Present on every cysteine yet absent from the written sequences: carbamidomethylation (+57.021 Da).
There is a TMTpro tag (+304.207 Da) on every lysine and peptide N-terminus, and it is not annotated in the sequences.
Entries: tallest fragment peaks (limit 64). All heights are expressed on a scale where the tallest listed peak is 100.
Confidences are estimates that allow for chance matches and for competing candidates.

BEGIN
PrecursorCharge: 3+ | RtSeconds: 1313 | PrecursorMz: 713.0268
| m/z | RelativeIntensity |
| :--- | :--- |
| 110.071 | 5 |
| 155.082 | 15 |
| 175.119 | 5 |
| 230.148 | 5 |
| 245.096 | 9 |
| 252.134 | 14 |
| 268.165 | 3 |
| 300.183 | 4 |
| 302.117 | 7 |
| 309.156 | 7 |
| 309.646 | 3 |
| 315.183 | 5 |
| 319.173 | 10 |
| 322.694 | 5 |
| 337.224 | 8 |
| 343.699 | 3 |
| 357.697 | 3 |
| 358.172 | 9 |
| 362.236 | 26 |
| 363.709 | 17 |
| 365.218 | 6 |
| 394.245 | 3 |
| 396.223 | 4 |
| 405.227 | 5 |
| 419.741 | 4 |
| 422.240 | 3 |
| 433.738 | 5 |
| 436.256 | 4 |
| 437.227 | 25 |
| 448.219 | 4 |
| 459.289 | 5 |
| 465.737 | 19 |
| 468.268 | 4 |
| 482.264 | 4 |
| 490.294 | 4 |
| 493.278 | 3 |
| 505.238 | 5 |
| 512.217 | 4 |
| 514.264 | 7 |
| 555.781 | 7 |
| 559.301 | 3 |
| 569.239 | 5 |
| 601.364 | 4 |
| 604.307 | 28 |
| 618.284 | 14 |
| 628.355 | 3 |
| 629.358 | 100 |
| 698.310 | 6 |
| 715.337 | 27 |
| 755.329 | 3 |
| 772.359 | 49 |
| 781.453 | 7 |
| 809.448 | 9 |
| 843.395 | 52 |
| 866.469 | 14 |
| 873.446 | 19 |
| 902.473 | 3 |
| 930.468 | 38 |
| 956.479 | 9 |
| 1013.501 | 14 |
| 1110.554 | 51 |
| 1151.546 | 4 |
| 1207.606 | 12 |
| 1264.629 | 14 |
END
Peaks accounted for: 175.119 y1, 319.173 y3, 448.219 y4, 505.238 y5, 618.284 y6, 309.646 y6²⁺, 715.337 y7, 358.172 y7²⁺, 772.359 y8, 843.395 y9, 956.479 y10, 1013.501 y11, 1110.554 y12, 555.781 y12²⁺, 1207.606 y13, 604.307 y13²⁺, 1264.629 y14, 362.236 b1, 459.289 b2, 629.358 b4, 873.446 b6, 930.468 b7, 698.310 y7-NH3, 755.329 y8-NH3, 809.448 b6-CH4SO, 866.469 b7-CH4SO, 601.364 a4, 902.473 a7, 155.082 internal GP, 245.096 internal PM(+15.99), 252.134 internal GPP, 268.165 internal PGL, 302.117 internal GPM(+15.99), 309.156 internal GPPG, 365.218 internal PPGL, 396.223 internal PGLAG, 436.256 internal PPGLA, 493.278 internal PPGLAG, 512.217 internal PP(+15.99)GPM(+15.99), 569.239 internal PP(+15.99)GPM(+15.99)G
Sequence: GPP(+15.99)GPM(+15.99)GPPGLAGPP(+15.99)GESGR
P(correct): 65%
Could also be: GPP(+15.99)GP(+15.99)MGPPGLAGPP(+15.99)GESGR 5%; something else 30%
Localization is not certain.
Measured neutral mass: 2136.059 Da

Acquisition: The origin of the sample is Mus musculus. The protein sample was treated with trypsin for digestion. Note that fragmentation was by HCD.